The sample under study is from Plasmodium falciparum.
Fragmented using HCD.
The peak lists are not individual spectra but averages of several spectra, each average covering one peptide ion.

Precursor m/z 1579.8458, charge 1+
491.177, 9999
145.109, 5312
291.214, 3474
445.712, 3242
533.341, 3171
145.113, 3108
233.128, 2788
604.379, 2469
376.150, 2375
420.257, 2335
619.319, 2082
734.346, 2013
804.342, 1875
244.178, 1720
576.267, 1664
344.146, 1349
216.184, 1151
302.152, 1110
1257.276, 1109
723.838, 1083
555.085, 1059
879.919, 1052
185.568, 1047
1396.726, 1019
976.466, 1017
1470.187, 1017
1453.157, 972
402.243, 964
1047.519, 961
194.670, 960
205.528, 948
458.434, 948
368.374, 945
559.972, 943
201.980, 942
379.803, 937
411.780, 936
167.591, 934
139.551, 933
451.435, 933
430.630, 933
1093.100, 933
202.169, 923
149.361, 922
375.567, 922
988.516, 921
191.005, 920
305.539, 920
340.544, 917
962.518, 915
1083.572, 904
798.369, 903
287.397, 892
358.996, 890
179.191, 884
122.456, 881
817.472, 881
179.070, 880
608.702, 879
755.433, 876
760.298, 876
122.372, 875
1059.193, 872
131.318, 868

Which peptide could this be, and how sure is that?
[iTRAQ4plex]-VPYDDLEALEK[iTRAQ4plex] - 99%

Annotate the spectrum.
internal PYDD (491.177), tag ion (145.109), y1 (291.214), y3 (533.341), y4 (604.379), internal PYD (376.150), y2 (420.257), b4 (619.319), b5 (734.346), b1 (244.178), internal DDL (344.146), a1 (216.184), b7 (976.466), y2-H2O (402.243), b8 (1047.519)

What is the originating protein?
Ornithine aminotransferase (OAT, Q6LFH8), residues 177 to 187.